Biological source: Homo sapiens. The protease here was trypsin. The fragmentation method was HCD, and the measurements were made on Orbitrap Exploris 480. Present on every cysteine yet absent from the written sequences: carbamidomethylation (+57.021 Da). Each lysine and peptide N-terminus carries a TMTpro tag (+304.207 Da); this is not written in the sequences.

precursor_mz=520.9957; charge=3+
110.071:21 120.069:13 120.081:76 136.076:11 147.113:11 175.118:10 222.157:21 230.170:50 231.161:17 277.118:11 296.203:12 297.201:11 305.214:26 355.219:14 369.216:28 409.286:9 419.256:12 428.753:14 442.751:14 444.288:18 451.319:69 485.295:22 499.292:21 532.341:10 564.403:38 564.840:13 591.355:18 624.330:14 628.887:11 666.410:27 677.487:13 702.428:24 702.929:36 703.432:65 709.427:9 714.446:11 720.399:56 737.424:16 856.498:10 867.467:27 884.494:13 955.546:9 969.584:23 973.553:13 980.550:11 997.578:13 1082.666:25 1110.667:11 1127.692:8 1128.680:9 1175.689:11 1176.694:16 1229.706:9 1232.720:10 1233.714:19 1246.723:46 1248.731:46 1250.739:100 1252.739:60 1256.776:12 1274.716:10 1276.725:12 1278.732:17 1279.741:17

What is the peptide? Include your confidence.
RFEFLLK (confident)

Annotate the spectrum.
* 120.081 = imm(F)
* 231.161 = b(1)(2+)
* 305.214 = intact tag
* 369.216 = b(3)(2+)
* 442.751 = b(4)(2+)
* 451.319 = y(1)
* 499.292 = b(5)(2+)
* 564.403 = y(2)
* 591.355 = b(2)-17
* 677.487 = y(3)
* 709.427 = a(3)
* 720.399 = b(3)-17
* 737.424 = b(3)
* 856.498 = a(4)
* 867.467 = b(4)-17
* 884.494 = b(4)
* 969.584 = a(5)
* 980.550 = b(5)-17
* 997.578 = b(5)
* 1082.666 = a(6)
* 1110.667 = b(6)

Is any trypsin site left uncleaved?
Number missed: 1, directly after R1.

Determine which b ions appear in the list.
b1, b3, b4, b5 and b6.

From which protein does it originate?
SWI/SNF-related matrix-associated actin-dependent regulator of chromatin subfamily A member 1 (SMARCA1, P28370), residues 94 to 100.